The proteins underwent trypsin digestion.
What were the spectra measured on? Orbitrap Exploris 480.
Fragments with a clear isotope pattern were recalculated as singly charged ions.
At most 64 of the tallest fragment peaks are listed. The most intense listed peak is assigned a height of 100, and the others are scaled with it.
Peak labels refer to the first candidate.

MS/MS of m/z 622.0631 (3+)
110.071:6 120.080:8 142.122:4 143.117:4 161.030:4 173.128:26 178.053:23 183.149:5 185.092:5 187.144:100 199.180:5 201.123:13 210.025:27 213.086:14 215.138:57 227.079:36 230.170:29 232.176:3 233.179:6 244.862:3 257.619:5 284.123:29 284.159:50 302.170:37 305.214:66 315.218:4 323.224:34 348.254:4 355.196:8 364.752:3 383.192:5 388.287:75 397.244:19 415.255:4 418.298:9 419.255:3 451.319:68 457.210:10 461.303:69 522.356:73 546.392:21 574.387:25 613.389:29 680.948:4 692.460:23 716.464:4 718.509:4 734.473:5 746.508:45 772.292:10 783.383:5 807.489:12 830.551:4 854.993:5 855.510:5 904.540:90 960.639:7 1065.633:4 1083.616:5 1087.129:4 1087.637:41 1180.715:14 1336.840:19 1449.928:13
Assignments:
- y1, 451.319
- y2, 522.356
- y4, 692.460
- y5, 807.489
- y6, 904.540
- y7, 1336.840
- y8, 1449.928
- b2, 215.138
- b3, 302.170
- b4, 415.255
- b6, 960.639
- y8-H2O(2+), 716.464
- b3-H2O, 284.159
- b4-H2O, 397.244
- a2, 187.144
- internal LS-CO, 173.128
- internal PD-CO, 185.092
- internal LS, 201.123
- internal PD, 213.086
- internal PDA, 284.123
- internal PDAV, 383.192
- internal IK[TMTpro], 546.392
- internal SIIK[TMTpro], 746.508
- cleaved tag, 305.214
Peptide: TLSIIK[TMTpro]PDAVAK[TMTpro]
Estimated probability: 0.99
PTMs: a TMTpro tag on K6 and a TMTpro tag on K12
Monoisotopic mass: 1863.1690 Da
Error: -0.8 ppm
Explained intensity: 59%
Bond coverage: 9 of 11
Measured neutral mass: 1863.167 Da
Order taken from the database: T1-L2, A9-V10